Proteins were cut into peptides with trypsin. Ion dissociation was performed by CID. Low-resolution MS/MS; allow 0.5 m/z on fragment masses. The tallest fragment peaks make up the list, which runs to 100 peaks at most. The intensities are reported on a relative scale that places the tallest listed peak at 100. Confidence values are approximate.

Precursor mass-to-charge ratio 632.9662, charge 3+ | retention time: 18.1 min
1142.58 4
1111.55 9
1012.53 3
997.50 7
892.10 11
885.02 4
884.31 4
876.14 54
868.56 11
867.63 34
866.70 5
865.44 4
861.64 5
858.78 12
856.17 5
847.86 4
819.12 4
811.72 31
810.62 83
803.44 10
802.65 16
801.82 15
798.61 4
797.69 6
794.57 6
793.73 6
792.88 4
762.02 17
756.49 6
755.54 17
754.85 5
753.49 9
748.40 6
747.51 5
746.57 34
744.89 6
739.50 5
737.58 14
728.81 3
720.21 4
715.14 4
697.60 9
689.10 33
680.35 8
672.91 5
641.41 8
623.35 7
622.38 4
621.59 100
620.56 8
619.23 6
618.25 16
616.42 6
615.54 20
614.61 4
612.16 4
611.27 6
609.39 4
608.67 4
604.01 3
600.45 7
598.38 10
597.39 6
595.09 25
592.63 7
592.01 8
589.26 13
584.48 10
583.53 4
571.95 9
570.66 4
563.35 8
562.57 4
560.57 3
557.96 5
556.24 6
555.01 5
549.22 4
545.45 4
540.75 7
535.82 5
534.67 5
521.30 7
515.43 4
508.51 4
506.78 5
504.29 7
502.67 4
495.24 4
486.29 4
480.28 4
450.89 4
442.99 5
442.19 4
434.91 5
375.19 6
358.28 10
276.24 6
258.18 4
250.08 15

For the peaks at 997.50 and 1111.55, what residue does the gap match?
Gap 114.05: asparagine (N), residue mass 114.04.

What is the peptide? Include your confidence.
NYKDH[Carbamidomethyl]ANELNHEVEK
Assignment confidence: very likely
Other possibilities: none in contention

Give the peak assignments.
y13^2+ 810.62, b14^2+ 876.14, y12^2+ 746.57, y11^2+ 689.10, y14^3+ 595.09, b12^2+ 762.02, y6 755.54, b13-H2O^2+ 802.65, a2 250.08, y14^2+ 892.10, b14^3+ 584.48, b5^2+ or y3-NH3 358.28, b11^2+ 697.60, b9^2+ 571.95, y9 1111.55, y5 641.41, y8 997.50, b4 521.30, y3 375.19, y2 276.24, y6 isotope 756.49, b9 1142.58

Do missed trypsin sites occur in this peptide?
The missed-cleavage count is 1, with no cut after K3.

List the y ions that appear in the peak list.
y2, y3, y5, y6, y8, y9, y11, y12, y13 and y14.